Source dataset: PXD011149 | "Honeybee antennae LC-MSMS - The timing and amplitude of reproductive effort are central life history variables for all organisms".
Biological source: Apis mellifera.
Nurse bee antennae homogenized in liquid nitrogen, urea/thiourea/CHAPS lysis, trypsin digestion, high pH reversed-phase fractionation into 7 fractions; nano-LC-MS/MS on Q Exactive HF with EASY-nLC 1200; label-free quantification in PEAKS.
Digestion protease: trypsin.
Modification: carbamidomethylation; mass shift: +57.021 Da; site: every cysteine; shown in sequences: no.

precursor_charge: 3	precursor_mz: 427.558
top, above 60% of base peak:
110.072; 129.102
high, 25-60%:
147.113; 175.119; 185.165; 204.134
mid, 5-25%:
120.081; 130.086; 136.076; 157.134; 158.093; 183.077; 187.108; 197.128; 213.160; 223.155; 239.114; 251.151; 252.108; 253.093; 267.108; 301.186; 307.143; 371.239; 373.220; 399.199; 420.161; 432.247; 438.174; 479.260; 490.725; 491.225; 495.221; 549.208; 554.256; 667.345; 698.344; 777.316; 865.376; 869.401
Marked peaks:
129.102,y1-H2O+
110.072,imm. H
204.134,y2+
185.165,a2+
147.113,y1+
130.086,y1-NH3+
869.401,y8+
213.160,b2+
698.344,y6+
438.174,int. GNHE
495.221,int. HELD
187.108,y2-NH3+
490.725,y9-NH3++
432.247,y4+
Proposed sequence: VLAQGNHELDGK
Confidence: 99%
Mods: none
Molecular formula: C54H89N17O19
Calculated mass: 1279.6521 Da
Matched intensity: 55%
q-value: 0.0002
Source protein: RNA-binding protein Musashi homolog Rbp6 isoform X1 (LOC551123, A0A7M7L507)
Observed mass: 1279.652 Da